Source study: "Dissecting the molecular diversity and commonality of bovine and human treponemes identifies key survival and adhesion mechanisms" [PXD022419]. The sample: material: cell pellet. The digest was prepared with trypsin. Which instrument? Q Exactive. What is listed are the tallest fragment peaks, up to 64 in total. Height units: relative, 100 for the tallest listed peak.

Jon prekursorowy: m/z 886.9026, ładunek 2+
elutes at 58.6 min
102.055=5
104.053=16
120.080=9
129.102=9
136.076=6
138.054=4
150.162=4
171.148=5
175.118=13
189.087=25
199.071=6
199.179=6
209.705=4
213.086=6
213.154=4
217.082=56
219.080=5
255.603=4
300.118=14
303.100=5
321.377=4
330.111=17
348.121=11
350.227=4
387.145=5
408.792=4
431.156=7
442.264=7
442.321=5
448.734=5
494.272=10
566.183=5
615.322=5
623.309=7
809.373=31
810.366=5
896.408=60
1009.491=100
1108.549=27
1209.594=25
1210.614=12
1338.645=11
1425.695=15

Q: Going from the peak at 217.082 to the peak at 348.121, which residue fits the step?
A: Observed difference: 131.039. Matching residue: methionine (M). Residue mass: 131.040.

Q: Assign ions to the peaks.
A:
1009.49,y9
896.41,y8
217.08,b2
809.37,y7
1108.55,y10
189.09,a2
1209.59,y11
330.11,b3-H2O
104.05,imm(M)
1425.70,y13
175.12,y1
348.12,b3
1338.65,y12
494.27,y4
120.08,imm(F)
623.31,y5
199.07,b2-H2O
102.06,imm(E)
219.08,internal MS

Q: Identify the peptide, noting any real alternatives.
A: SEMSETVLSGEEAFTR (very strong)